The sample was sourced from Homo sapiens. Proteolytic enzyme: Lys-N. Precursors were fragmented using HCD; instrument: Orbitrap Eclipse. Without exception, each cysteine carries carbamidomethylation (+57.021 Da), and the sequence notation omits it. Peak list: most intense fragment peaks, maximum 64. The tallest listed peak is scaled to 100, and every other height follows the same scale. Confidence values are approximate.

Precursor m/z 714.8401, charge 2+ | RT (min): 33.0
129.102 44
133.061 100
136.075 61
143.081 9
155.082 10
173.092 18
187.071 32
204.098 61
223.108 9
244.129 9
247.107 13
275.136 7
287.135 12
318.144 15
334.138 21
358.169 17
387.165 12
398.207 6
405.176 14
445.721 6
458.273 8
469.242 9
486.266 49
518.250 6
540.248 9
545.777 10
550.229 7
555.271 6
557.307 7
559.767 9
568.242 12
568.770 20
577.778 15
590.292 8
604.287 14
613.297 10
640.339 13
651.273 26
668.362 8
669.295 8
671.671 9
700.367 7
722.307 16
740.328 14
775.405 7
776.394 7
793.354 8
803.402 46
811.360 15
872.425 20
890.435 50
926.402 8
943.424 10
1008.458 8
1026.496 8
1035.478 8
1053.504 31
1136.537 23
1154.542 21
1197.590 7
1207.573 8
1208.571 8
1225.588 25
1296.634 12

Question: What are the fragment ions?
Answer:
m/z 133.061: y1
m/z 204.098: y2
m/z 275.136: y3
m/z 943.424: y9
m/z 486.266: b5
m/z 640.339: b7
m/z 803.402: b8
m/z 890.435: b9
m/z 445.721: b9²⁺
m/z 1053.504: b10
m/z 1154.542: b11
m/z 577.778: b11²⁺
m/z 1225.588: b12
m/z 613.297: b12²⁺
m/z 1296.634: b13
m/z 187.071: y2-NH3
m/z 358.169: y4-H2O
m/z 926.402: y9-NH3
m/z 398.207: b4-NH3
m/z 469.242: b5-NH3
m/z 872.425: b9-H2O
m/z 1035.478: b10-H2O
m/z 518.250: b10-H2O²⁺
m/z 1136.537: b11-H2O
m/z 568.770: b11-H2O²⁺
m/z 1207.573: b12-H2O
m/z 1208.571: b12-NH3
m/z 604.287: b12-H2O²⁺
m/z 458.273: a5
m/z 775.405: a8
m/z 1197.590: a12
m/z 143.081: int(AA)
m/z 155.082: int(PG)
m/z 173.092: int(TA)
m/z 244.129: int(TAA)
m/z 287.135: int(TGQ)
m/z 318.144: int(PGY)
m/z 405.176: int(PGYS)
m/z 568.242: int(PGYSY)
m/z 136.075: imm Y

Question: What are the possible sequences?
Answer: KTGQAPGYSYTAAN
Confidence: secure
Lower-ranked matches: none found